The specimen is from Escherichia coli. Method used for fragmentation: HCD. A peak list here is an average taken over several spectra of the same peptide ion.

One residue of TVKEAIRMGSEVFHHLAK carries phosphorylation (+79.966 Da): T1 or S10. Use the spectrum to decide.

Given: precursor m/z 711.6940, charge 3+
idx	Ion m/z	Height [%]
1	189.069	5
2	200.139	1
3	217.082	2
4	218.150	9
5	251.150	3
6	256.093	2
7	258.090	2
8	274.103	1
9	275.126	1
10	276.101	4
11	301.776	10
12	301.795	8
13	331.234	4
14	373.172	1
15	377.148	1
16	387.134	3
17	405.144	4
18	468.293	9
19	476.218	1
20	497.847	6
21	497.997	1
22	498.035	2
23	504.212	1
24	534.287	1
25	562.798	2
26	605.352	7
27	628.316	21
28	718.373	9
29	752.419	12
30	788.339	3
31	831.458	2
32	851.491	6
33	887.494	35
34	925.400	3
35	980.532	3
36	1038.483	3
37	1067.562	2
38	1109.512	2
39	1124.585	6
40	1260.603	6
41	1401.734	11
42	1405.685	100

Result: site T1, T[Phospho]VKEAIRMGSEVFHHLAK. y11++ at 628.316, y9 at 1067.562 and y10 at 1124.585: consistent with T1, not with S10.

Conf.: very high
Ions assigned: 200.14 is y2-H2O, 218.15 is y2, 256.09 is internal-GSE-H2O, 258.09 is internal-MGS-H2O, 274.10 is internal-GSE, 276.10 is internal-MGS, 331.23 is y3, 373.17 is internal-GSEV, 405.14 is internal-MGSE, 468.29 is y4, 534.29 is y9++, 562.80 is y10++, 605.35 is y5, 628.32 is y11++, 752.42 is y6, 851.49 is y7, 980.53 is y8, 1067.56 is y9, 1124.59 is y10